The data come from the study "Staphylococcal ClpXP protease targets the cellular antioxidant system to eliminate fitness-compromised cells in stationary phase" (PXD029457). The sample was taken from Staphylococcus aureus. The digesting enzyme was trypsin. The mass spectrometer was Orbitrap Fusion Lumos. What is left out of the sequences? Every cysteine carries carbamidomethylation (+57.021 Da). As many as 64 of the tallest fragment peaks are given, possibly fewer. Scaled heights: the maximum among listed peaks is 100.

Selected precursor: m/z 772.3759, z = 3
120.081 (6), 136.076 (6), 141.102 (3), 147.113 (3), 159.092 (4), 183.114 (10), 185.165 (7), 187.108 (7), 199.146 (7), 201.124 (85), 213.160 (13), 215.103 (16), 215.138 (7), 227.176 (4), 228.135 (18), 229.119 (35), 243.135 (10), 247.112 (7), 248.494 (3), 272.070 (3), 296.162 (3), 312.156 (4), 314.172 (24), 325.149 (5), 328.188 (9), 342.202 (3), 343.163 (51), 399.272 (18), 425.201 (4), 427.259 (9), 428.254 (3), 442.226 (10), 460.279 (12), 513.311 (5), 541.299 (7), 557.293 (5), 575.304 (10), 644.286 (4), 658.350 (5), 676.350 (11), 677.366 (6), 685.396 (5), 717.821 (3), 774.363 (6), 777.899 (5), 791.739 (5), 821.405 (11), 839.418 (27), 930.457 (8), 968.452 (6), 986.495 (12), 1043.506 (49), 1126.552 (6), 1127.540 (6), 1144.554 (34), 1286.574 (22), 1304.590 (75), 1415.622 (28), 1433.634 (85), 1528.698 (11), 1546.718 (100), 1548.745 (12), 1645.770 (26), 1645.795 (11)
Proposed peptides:
  DLNIDVVLECTGFYTDK(but)DK (25%)
Precursor neutral mass: 2314.106 Da
Peak assignments: 120.081: imm(F), 136.076: imm(Y), 147.113: y1, 185.165: int. VL-CO, 187.108: int. DV-CO, 199.146: int. VV, 201.124: a2, 213.160: int. VL, 215.103: int. DV, 215.138: int. LE-CO, 228.135: int. LN, 229.119: b2, 243.135: int. LE, 314.172: int. DK(but), 325.149: b3-H2O, 328.188: int. IDV, 342.202: int. VLE, 343.163: b3, 427.259: int. IDVV, 460.279: y3, 557.293: y4-H2O, 575.304: y4, 644.286: y10-NH3²⁺, 658.350: y5-H2O, 676.350: y5, 821.405: y6-H2O, 839.418: y6, 930.457: y15²⁺, 986.495: y7, 1043.506: y8, 1126.552: y9-H2O, 1127.540: y9-NH3, 1144.554: y9, 1286.574: y10-H2O, 1304.590: y10, 1415.622: y11-H2O, 1433.634: y11, 1528.698: y12-H2O, 1546.718: y12, 1645.770: y13